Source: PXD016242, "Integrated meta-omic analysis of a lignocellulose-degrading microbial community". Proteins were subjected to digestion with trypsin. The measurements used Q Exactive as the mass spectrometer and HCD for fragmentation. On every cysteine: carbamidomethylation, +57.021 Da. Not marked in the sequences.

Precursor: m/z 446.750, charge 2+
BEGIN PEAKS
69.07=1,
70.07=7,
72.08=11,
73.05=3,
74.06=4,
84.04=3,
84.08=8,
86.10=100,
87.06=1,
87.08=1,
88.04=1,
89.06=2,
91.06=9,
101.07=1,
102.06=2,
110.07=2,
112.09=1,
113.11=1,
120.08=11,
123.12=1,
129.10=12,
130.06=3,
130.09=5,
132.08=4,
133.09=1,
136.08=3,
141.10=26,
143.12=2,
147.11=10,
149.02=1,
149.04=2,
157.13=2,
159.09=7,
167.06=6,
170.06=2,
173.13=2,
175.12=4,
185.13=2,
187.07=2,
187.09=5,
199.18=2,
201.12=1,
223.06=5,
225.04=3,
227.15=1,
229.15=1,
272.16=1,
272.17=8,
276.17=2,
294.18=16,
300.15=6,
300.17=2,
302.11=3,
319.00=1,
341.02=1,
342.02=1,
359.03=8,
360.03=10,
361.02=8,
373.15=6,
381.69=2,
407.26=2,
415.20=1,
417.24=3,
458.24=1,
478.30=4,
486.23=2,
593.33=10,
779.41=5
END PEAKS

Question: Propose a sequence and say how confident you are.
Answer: LWDAIFK
Confidence: firm, 99%

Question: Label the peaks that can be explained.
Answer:
84.08,immonium K-NH3
86.10,immonium L/I
88.04,immonium D
120.08,immonium F
129.10,y1-H2O
130.09,y1-NH3
147.11,y1
157.13,int. AI-CO
159.09,immonium W
185.13,int. AI
187.07,int. DA
272.17,a2
276.17,y2-H2O
294.18,y2
300.15,int. DAI
300.17,b2
302.11,int. WD
373.15,int. WDA
381.69,y6-NH3 2+
407.26,y3
415.20,b3
458.24,a4
478.30,y4
486.23,b4
593.33,y5
779.41,y6

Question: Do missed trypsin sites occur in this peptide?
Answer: None.

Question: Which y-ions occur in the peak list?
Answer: y1, y2, y3, y4, y5 and y6.

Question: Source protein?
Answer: Aminopeptidase (SAMN05660923_01403, A0A1H2XC62, Tepidimicrobium xylanilyticum), residues 169 to 175.